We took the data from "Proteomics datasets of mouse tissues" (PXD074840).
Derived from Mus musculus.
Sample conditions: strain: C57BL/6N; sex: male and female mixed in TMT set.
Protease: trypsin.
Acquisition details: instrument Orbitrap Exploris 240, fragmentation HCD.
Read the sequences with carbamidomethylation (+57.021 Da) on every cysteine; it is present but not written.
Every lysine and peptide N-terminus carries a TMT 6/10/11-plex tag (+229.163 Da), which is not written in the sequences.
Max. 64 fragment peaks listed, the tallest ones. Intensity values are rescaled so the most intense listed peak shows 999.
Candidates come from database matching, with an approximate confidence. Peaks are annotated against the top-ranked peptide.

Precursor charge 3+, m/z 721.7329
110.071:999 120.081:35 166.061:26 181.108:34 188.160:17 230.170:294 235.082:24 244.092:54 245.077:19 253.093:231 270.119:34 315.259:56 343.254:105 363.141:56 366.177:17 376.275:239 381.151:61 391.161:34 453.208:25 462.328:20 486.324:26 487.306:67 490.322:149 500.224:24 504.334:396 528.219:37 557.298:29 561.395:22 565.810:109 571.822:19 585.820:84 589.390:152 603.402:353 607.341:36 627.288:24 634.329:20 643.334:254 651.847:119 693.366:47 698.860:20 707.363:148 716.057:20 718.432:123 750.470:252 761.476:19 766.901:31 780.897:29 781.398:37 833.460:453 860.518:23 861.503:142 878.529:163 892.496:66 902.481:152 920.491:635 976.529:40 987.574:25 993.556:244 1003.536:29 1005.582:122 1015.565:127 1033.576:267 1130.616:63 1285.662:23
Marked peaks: 110.071 [imm(H)]; 120.081 [imm(F)]; 230.170 [whole tag]; 244.092 [DQ internal]; 245.077 [ED internal]; 253.093 [HD internal]; 315.259 [a1]; 343.254 [b1]; 366.177 [IHD internal]; 376.275 [y1]; 381.151 [HDQ internal]; 391.161 [DQF internal]; 453.208 [DSIH internal]; 462.328 [a2]; 486.324 [y2-H2O]; 487.306 [y2-NH3]; 490.322 [b2]; 504.334 [y2]; 528.219 [HDQF internal]; 557.298 [y7-NH3++]; 561.395 [a3]; 565.810 [y7++]; 585.820 [b8++]; 589.390 [b3]; 603.402 [y3]; 634.329 [b9-H2O++]; 643.334 [b9++]; 707.363 [b10++]; 716.057 [parent-NH3+++]; 718.432 [b4]; 750.470 [y4]; 780.897 [b11++]; 781.398 [b11++ M+1]; 833.460 [b5]; 861.503 [y5-NH3]; 878.529 [y5]; 892.496 [a6]; 902.481 [b6-H2O]; 920.491 [b6]; 976.529 [y6-NH3]; 993.556 [y6]; 1005.582 [a7]; 1015.565 [b7-H2O]; 1033.576 [b7]; 1130.616 [y7]; 1285.662 [b9]
Best candidate: LFVEDSIHDQFVQK, almost certain
Elemental formula: C94[13C]8H157N21[15N]2O28
Calculated mass: 2162.1777 Da
Intensity explained: 92%
Species: Mus musculus
Neutral mass: 2162.177 Da
Residues whose order the peaks leave open: none